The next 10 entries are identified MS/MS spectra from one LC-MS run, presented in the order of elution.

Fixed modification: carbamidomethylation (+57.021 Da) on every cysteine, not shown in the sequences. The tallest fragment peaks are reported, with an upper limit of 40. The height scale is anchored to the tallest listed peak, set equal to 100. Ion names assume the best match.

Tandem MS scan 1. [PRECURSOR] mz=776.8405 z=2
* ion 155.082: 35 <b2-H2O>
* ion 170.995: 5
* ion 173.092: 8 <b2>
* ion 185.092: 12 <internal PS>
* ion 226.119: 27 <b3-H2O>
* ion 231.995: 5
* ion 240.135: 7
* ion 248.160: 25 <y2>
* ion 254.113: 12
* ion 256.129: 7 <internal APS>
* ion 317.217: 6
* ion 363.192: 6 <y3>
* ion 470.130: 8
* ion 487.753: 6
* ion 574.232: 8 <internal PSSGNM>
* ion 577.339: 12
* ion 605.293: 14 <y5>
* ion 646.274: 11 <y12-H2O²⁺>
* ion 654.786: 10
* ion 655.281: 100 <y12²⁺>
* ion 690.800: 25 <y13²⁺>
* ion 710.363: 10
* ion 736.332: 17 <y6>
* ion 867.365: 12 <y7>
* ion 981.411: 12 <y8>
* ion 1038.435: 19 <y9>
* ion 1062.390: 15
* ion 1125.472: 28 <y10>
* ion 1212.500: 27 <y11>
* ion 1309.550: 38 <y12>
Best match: ATAPSSGNMMNQN[Deamidated]TK
Assignment confidence: 90%
Runners-up: ATAPSSGNMMN[Deamidated]QNTK (prob. 5%)
Too few site-determining ions to place the modification firmly.

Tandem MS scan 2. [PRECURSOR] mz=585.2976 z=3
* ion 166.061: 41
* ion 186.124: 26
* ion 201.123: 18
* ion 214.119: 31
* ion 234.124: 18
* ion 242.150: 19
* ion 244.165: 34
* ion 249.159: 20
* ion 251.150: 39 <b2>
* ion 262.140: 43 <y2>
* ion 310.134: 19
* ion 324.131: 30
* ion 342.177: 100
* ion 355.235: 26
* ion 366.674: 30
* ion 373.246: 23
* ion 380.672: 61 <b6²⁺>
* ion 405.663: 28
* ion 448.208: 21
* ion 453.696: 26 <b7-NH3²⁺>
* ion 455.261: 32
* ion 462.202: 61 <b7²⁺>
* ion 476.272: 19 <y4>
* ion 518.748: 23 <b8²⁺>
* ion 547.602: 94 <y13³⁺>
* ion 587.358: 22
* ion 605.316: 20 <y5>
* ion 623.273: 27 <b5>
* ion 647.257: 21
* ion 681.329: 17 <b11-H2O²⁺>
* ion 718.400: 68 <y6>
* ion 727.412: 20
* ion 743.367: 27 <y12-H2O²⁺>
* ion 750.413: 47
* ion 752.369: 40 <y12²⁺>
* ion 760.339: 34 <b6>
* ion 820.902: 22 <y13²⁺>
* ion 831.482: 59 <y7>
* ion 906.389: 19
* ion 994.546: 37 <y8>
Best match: IHENEHYIIETLDK
Assignment confidence: 99%
Runners-up: nothing close

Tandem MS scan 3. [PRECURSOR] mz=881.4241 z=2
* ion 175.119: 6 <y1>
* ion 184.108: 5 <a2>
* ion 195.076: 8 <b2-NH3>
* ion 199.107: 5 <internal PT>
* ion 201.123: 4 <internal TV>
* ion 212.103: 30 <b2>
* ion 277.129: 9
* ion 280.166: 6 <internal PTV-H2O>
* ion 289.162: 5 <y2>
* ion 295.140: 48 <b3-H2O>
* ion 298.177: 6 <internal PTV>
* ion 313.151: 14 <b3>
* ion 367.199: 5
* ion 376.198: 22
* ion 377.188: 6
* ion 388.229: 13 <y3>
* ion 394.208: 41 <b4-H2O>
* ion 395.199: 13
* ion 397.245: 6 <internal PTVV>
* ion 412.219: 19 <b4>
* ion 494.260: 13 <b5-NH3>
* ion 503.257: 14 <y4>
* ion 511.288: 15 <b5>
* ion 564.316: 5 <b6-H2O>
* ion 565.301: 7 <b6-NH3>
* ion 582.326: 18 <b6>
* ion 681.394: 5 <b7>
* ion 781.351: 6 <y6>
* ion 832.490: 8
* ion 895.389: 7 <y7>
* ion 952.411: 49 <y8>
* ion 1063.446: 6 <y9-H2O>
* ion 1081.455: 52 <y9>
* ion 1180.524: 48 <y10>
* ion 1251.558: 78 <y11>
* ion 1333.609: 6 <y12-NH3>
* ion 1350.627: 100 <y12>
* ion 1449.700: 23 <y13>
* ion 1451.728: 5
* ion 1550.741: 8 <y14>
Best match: NPTVVAVEGNYDDVNR
Assignment confidence: 99%
Runners-up: nothing close

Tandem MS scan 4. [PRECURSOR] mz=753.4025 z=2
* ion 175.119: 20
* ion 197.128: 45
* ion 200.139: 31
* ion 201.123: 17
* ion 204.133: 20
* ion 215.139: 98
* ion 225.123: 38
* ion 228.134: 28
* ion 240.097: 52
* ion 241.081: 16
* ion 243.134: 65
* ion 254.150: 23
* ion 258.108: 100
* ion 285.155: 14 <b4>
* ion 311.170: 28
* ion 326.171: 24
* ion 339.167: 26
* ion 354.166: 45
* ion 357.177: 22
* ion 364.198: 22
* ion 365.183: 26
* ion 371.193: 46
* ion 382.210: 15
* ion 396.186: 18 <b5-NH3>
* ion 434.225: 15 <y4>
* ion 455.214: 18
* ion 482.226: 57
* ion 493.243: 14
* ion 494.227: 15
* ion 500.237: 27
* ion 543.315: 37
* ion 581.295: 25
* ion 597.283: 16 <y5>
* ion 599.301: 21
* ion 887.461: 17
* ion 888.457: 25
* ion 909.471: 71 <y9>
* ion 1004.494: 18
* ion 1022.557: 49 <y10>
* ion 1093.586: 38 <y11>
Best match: VGGAQAIGALAYGTEK
Assignment confidence: 90%
Runners-up: nothing close

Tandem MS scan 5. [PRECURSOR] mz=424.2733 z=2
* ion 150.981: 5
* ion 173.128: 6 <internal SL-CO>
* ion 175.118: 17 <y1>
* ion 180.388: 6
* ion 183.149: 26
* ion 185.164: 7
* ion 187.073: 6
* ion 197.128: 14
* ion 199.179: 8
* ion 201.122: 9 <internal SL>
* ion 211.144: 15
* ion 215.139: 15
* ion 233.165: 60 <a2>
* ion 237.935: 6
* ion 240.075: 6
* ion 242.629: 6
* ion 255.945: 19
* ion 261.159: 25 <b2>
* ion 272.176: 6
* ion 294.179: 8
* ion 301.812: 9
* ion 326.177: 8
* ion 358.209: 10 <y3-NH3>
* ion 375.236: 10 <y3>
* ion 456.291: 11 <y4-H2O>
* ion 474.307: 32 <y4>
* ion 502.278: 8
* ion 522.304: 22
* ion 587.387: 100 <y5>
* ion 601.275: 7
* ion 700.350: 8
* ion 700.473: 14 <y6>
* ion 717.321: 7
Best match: FIIVSLR
Assignment confidence: 99%
Runners-up: nothing close

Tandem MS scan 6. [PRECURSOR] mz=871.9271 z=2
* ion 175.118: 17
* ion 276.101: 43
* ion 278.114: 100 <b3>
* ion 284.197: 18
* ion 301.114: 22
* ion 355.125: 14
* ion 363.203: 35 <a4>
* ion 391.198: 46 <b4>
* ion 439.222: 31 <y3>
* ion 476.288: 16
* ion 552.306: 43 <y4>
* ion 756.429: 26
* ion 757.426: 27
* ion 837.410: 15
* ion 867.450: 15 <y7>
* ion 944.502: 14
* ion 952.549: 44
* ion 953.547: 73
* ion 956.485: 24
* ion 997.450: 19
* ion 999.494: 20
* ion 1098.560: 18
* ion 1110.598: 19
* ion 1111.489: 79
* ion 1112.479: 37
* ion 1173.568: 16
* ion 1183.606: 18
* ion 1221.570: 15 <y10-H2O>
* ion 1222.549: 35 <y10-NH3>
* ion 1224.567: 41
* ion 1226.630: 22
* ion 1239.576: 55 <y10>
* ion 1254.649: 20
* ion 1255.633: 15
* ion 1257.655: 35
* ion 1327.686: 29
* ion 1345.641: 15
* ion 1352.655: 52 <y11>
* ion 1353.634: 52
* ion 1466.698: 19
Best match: GGYLLQDEDTVLYEK
Assignment confidence: 90%
Runners-up: nothing close

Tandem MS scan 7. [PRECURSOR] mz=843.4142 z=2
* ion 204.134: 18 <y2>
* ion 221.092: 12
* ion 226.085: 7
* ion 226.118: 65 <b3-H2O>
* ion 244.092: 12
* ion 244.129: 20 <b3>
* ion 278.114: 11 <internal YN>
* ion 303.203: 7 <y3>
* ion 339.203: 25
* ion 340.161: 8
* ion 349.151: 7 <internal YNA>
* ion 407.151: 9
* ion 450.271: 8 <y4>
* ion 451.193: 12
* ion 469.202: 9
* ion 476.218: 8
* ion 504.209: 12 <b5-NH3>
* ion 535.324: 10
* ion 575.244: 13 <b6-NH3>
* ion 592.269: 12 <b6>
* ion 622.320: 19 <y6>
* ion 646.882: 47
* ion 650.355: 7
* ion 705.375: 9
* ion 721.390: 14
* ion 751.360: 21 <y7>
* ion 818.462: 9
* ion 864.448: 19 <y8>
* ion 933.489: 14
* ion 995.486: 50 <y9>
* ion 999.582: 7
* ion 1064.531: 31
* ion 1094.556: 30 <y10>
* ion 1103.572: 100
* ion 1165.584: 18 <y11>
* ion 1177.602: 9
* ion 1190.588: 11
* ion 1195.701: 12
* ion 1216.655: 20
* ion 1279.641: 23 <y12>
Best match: SGVYNAVMIEGDFVGK
Assignment confidence: 99%
Runners-up: nothing close

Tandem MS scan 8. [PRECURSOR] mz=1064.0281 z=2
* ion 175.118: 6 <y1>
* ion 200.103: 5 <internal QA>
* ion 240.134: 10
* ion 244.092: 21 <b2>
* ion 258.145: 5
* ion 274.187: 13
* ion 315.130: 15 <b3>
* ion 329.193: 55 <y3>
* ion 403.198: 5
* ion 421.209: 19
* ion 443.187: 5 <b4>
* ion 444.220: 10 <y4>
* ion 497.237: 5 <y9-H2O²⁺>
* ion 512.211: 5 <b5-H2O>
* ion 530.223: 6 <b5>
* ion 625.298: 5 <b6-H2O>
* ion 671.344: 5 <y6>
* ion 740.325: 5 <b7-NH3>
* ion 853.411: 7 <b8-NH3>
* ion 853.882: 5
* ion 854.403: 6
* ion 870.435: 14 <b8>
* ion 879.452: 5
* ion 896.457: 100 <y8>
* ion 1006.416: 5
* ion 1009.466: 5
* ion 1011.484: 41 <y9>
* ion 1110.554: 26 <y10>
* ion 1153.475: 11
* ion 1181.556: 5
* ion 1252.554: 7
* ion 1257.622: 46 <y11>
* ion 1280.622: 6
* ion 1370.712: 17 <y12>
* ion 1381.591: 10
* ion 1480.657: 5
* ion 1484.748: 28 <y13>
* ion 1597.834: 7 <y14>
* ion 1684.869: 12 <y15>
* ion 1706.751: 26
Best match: DQAQSLNLFVDPQNIDGPR
Assignment confidence: 99%
Runners-up: nothing close

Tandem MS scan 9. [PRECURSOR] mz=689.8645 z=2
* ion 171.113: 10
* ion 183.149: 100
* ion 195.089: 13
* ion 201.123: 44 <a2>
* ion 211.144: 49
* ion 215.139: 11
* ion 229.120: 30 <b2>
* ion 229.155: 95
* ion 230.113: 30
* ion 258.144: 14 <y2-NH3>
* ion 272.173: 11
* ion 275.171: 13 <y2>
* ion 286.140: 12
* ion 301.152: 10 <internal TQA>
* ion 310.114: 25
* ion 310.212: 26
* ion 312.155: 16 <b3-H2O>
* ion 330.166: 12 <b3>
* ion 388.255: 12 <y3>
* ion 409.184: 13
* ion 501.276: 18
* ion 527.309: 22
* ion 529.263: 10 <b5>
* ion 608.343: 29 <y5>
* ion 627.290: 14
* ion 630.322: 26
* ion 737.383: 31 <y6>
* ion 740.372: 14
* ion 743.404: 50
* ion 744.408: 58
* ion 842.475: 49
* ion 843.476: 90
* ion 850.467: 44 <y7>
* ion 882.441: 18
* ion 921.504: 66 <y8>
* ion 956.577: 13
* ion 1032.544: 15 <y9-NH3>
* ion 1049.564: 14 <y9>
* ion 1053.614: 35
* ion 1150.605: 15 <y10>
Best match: N[Deamidated]LTQALEGYIQK
Assignment confidence: 98%
Runners-up: nothing close

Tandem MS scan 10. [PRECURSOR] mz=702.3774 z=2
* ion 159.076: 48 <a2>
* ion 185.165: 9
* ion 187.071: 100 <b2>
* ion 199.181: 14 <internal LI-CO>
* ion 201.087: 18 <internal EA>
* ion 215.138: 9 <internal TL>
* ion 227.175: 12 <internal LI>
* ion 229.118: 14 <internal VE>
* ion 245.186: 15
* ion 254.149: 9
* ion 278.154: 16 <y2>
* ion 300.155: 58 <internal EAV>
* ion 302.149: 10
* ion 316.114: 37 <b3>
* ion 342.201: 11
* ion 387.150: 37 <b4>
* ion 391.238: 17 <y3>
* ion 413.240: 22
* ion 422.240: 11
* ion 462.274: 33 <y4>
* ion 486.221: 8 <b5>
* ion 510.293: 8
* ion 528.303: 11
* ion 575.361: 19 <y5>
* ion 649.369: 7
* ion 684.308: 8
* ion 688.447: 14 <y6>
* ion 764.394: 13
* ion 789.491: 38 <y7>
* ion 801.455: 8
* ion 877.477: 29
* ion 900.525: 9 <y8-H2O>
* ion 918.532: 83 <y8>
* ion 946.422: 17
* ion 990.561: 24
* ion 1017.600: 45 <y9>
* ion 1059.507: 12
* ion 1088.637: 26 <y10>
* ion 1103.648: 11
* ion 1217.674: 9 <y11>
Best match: GEEAVETLIALMK
Assignment confidence: 99%
Runners-up: nothing close

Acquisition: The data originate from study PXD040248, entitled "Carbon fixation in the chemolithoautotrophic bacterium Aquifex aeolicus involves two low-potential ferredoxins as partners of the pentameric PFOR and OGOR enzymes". The sample material stems from Aquifex aeolicus. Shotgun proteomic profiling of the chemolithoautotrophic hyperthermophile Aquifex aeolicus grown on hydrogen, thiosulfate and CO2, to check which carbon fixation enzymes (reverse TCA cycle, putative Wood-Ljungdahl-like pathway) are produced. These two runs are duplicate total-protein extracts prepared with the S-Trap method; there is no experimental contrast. Sample details: strain: VF5; material: cells; medium: SME mineral medium with thiosulfate under H2/CO2; time: late exponential phase; extract: total protein extract (5% SDS), S-Trap digestion. Proteolytic enzyme: trypsin. Fragment spectra were generated by HCD and measured on Q Exactive.